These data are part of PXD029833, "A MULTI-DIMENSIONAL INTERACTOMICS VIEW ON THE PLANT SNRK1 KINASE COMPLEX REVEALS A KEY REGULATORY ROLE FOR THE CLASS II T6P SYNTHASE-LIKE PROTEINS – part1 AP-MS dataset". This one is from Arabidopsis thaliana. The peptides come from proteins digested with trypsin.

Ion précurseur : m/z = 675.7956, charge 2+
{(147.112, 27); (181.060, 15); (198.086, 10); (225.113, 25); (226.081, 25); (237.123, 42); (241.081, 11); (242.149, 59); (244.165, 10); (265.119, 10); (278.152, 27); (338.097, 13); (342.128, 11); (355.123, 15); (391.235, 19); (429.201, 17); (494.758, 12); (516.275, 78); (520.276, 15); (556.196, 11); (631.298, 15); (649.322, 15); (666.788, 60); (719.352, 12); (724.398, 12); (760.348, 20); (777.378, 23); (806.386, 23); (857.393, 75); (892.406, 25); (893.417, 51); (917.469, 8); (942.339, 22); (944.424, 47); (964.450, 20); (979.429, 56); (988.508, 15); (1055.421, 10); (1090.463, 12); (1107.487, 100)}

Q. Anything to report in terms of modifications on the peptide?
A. Negative.

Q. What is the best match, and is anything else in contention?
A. QNESDQEELMK, confident, 99%

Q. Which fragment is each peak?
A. 666.788 -> parent-H2O++, 979.429 -> y8, 278.152 -> y2, 147.112 -> y1, 892.406 -> y7, 226.081 -> b2-NH3, 777.378 -> y6, 942.339 -> b8-H2O, 760.348 -> y6-NH3, 391.235 -> y3, 520.276 -> y4, 649.322 -> y5, 355.123 -> b3-NH3, 1090.463 -> y9-H2O, 556.196 -> b5-H2O, 1055.421 -> b9-H2O
Likely also present: IQYSPEDPNSAK [z=2] - 242.149 -> b2, 516.275 -> y5, 631.298 -> y6, 857.393 -> y8, 944.424 -> y9, 1107.487 -> y10